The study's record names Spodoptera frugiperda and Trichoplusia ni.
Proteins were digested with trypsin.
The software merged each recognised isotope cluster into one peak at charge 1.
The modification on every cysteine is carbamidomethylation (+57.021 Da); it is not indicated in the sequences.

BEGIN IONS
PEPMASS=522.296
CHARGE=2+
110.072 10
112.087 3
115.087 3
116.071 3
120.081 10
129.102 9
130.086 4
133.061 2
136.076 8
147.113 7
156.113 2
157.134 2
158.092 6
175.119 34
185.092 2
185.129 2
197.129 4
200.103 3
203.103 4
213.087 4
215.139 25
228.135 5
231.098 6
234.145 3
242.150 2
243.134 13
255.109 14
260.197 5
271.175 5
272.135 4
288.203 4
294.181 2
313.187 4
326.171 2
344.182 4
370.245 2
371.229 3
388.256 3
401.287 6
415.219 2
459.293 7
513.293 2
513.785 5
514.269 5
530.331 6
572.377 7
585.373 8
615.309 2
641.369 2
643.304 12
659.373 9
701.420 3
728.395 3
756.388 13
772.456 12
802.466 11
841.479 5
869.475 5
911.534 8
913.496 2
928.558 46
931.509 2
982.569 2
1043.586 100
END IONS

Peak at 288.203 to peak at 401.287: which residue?
The interval measures 113.084 and matches leucine or isoleucine (L/I), residue mass 113.084.

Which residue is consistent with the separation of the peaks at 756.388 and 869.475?
Subtraction gives 113.087, which matches the residue mass of leucine or isoleucine (L/I) (113.084).

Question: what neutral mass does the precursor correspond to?
Result 1042.577 Da; calc: (m/z − 1.00728) × 2.

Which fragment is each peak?
y1	175.119
y2	288.203
y3	401.287
y4	530.331
y5	659.373
y6	772.456
y7	928.558
b2	272.135
b5	643.304
b6	756.388
b7	869.475
y1-17	158.092
y2-17	271.175
y7-17	911.534
b2-17	255.109
a5	615.309
a6	728.395
a7	841.479
precursor-18^2+	513.293
precursor-17^2+	513.785
precursor	1043.586
R-17 immonium	112.087

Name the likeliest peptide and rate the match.
DRLEELIR
Confidence: 99%

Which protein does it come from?
U2 snRNP-associated SURP motif-containing protein isoform X1 (LOC118276064, A0A9R0EQ37, Spodoptera frugiperda), residues 436 to 443 (shared; other genes: 1).

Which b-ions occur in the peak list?
b2, b5, b6 and b7.

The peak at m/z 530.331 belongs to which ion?
That peak, m/z 530.331, is y4: the last 4 residues (ELIR), charge 1+.

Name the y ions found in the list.
y1, y2, y3, y4, y5, y6 and y7.